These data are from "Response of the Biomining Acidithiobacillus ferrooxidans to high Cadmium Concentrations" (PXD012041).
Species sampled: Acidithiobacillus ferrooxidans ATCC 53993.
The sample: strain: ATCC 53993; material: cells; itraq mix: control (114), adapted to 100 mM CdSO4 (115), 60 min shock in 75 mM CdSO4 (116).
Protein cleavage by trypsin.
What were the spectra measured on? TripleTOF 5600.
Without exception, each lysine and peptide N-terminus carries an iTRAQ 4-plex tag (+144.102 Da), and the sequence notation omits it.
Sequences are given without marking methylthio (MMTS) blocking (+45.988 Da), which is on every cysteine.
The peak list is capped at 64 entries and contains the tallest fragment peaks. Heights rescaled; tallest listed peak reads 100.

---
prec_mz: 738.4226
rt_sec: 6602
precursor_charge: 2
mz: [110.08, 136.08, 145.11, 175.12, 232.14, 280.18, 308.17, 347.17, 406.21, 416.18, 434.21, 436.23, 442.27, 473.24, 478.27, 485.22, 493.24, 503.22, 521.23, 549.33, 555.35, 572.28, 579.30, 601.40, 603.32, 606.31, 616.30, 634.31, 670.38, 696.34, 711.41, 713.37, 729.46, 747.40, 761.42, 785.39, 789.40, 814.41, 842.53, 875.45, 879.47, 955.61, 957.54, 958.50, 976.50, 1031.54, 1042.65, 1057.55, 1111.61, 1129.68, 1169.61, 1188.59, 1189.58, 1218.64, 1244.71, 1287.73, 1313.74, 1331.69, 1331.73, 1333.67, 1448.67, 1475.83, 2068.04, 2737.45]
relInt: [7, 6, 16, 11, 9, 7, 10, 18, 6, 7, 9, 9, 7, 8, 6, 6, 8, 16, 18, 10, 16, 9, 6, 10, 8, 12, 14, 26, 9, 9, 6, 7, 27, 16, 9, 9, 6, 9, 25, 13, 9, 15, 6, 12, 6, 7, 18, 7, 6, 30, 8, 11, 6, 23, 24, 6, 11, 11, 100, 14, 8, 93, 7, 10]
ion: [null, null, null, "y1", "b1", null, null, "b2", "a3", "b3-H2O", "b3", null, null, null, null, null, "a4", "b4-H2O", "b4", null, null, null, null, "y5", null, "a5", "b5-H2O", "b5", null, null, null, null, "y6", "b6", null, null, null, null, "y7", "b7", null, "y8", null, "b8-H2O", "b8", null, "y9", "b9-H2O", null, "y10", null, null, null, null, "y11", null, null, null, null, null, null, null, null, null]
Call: SDSSLIQTVILR
Confidence: 0.99
Formula: C61[13C]3H114N17[15N]O21
Mass error: -11.5 ppm
Backbone bonds with an ion: 9 of 11
Protein's organism: Acidithiobacillus ferrooxidans